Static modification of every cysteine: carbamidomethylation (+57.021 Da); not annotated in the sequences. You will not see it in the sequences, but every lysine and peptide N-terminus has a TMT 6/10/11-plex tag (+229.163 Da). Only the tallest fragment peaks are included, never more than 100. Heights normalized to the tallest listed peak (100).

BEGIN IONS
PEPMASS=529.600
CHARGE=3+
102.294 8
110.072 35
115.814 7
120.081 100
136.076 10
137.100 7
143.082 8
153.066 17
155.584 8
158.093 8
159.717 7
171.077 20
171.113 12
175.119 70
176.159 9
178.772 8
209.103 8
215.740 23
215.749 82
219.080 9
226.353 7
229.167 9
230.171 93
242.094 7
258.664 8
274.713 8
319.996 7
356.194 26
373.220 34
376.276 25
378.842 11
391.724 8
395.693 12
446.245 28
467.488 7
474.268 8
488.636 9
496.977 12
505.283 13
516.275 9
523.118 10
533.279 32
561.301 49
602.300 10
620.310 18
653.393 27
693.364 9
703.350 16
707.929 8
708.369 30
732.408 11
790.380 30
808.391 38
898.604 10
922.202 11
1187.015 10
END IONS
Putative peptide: SESSTSAFSTPTR, 99%
Modifications: only the fixed ones
Molecular formula: C63[13C]4H108N17[15N]O26
Calculated mass: 1585.7787 Da
Intensity explained: 54%
Bond coverage: 9 of 12
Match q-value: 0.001
Protein: PH-interacting protein (PHIP, Q8WWQ0)
Residues: 1471-1483
Organism: Homo sapiens
Fragment assignments: 120.081 -> F immonium | 230.171 -> tag ion | 175.119 -> y1 | 561.301 -> y5 | 808.391 -> b6 | 373.220 -> y3 | 533.279 -> b3 | 708.369 -> y6 | 790.380 -> b6-H2O | 446.245 -> b2 | 356.194 -> y3-NH3 | 620.310 -> b4 | 703.350 -> b5-H2O | 505.283 -> a3 | 602.300 -> b4-H2O | 158.093 -> y1-NH3 | 474.268 -> y4

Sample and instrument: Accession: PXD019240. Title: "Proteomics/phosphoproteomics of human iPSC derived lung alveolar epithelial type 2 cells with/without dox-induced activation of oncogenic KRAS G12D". Organism(s): Homo sapiens. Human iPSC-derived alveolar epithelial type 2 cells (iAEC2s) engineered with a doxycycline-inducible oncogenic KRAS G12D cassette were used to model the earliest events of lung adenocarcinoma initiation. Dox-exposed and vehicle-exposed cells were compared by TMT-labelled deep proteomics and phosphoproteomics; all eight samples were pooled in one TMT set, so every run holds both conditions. Experimental condition: strain: iPSC line with NKX2-1 GFP and SFTPC tdTomato reporters; material: iPSC-derived alveolar epithelial type 2 cells; genotype: doxycycline-inducible KRAS G12D in AAVS1; extract: whole proteome; tmt mix: doxycycline vs vehicle. The protease used was trypsin. MS used: Q Exactive HF-X. Peaks come from MaxQuant's processed lists, in which most multiply charged fragments are given as 1+.